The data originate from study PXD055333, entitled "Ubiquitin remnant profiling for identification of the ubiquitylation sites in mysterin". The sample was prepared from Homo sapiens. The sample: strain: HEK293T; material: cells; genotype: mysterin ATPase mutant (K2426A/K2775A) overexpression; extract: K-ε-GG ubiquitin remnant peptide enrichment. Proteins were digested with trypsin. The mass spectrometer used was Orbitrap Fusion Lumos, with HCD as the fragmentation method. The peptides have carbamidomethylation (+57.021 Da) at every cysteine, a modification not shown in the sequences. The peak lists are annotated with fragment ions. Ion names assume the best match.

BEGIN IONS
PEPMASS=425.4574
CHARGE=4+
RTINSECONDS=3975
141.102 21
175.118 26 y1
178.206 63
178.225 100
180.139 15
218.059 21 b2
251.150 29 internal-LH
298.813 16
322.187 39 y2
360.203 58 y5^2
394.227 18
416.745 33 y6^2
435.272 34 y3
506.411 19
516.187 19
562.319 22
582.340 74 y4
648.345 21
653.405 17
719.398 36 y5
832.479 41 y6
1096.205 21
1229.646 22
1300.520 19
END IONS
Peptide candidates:
  CGEDYK[GG]LHFIFR [99%]
Mods: a diglycine remnant of ubiquitin on K6
Chemical formula: C77H111N21O21S
Calculated mass: 1697.7984 Da
Bonds covered: 7 of 11
Measured neutral mass: 1697.800 Da
Order not fixed by the main ion series: C1-G2, E3-K6